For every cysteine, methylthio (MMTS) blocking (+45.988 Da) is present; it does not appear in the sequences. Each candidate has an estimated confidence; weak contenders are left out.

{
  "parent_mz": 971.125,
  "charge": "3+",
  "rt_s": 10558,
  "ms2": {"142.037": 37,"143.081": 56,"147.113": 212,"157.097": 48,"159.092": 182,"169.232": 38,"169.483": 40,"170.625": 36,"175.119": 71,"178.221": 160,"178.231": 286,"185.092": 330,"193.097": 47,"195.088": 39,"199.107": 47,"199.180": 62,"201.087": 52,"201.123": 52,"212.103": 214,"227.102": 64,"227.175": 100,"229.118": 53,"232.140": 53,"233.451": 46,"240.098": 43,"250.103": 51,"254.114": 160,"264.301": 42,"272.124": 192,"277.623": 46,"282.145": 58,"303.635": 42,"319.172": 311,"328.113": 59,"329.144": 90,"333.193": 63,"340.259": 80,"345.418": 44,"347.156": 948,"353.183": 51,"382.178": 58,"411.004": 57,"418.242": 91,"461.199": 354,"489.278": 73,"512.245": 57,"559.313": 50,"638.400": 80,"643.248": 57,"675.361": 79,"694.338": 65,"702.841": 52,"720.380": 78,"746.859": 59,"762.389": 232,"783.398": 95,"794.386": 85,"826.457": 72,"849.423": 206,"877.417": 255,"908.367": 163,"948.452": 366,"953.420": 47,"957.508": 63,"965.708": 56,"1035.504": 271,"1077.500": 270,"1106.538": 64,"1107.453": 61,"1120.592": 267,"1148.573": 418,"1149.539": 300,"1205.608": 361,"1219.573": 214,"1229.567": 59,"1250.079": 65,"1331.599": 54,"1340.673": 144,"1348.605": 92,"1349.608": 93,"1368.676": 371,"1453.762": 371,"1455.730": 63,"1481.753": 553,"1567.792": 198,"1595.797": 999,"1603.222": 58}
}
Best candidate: LDSPPPSPITEASEAAEAAEADSWAVSGR
Match probability: 99%
PTMs: none
Bond coverage: 16 of 28
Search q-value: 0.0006
Protein match: 182 kDa tankyrase-1-binding protein (Tnks1bp1, P58871)
Residues: 494-522
Species: Mus musculus
Fragment assignments: 159.092 Imm-W | 175.119 y1 | 201.123 a2 | 229.118 b2 | 232.140 y2 | 254.114 int EAA-H2O | 272.124 int EAA | 282.145 int SPP | 319.172 y3 | 418.242 y4 | 489.278 y5 | 675.361 y6 | 694.338 b7 | 762.389 y7 | 877.417 y8 | 948.452 y9 | 1077.500 y10 | 1205.608 b12 | 1219.573 y12 | 1250.079 y25^2+ | 1331.599 y13-NH3 | 1348.605 y13 | 1349.608 y13 M+1

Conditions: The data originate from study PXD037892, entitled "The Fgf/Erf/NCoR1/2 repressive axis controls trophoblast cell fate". This one is from Mus musculus. Recorded for this sample: strain: TSGFP trophoblast stem cell line; material: trophoblast stem cells; genotype: Tbl1x-3xFlag overexpression; treatment: PD0325901; dose: 3 µM; extract: anti-FLAG co-immunoprecipitation of nuclear extract, on-bead digest; method: Orbitrap Fusion Lumos. The digestion used trypsin. Fragmentation technique: HCD.